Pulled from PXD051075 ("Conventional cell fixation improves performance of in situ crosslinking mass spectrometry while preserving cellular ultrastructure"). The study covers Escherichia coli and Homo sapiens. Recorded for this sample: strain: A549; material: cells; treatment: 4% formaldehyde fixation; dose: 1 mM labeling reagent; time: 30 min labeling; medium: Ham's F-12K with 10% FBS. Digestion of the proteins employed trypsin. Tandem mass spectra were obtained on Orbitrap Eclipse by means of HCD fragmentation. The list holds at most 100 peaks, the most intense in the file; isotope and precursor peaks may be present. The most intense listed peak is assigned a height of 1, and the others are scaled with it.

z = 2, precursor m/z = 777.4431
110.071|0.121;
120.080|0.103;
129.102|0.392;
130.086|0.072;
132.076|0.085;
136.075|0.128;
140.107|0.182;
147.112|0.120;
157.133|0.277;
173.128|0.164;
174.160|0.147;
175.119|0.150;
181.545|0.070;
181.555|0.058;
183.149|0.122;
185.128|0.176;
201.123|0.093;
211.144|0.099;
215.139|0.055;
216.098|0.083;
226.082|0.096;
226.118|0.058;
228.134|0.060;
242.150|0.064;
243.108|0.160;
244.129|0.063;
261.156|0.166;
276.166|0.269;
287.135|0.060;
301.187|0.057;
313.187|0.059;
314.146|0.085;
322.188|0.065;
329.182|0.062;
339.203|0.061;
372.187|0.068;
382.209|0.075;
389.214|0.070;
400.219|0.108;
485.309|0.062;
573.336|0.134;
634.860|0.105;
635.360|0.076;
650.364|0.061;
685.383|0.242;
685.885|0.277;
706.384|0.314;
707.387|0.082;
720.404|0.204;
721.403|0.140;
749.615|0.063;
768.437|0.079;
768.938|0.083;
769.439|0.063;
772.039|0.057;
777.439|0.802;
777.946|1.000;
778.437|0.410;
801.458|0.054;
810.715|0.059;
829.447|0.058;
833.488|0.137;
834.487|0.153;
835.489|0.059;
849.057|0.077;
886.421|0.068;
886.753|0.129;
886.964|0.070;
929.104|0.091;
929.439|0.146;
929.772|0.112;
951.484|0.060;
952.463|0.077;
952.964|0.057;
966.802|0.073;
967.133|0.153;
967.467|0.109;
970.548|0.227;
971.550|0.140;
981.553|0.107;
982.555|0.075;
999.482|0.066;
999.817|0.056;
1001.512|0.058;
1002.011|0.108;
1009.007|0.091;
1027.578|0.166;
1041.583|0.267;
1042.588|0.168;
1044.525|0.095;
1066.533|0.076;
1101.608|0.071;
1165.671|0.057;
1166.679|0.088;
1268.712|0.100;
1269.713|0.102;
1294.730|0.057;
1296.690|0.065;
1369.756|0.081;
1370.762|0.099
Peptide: ALTGGIAHLFK[Propionyl]QNK (90%)
Molecular formula: C71H116N20O19
Calculated monoisotopic mass: 1552.8726 Da
Error: -0.6 ppm
Cleavages seen: 11 of 13
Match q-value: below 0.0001
Protein: Dihydrolipoyl dehydrogenase, mitochondrial (DLD, P09622)
Taxon: Homo sapiens
Neutral mass: 1552.872 Da
Residues the ladder does not order: A1-L2
Annotation: 777.946 precursor++ isotope | 777.439 precursor++ | 129.102 y1-H2O | 157.133 a2 | 685.885 y12++ isotope | 1041.583 y8 | 685.383 y12++ | 970.548 y7 | 720.404 y5 | 185.128 b2 | 1042.588 y8 isotope | 261.156 y2 | 834.487 b9 | 971.550 y7 isotope | 721.403 y5 isotope | 833.488 y6 | 573.336 y4 | 110.071 Imm-H | 147.112 y1 | 400.219 b5 | 981.553 b10 | 634.860 y11++ | 120.080 Imm-F | 1269.713 y11 isotope | 1268.712 y11 | 1370.762 y12 isotope | 216.098 int TGG | 768.938 precursor-H2O++ isotope | 1369.756 y12 | 768.437 precursor-H2O++ | 635.360 y11++ isotope | 382.209 b5-H2O | 982.555 b10 isotope | 130.086 y1-NH3 | 389.214 y3 | 372.187 y3-NH3 | 322.188 int IAH | 242.150 int GIA | 769.439 precursor-H2O++ 2nd isotope | 244.129 y2-NH3 | 329.182 int LTGG | 228.134 int GGI | 835.489 b9 isotope | 1165.671 b11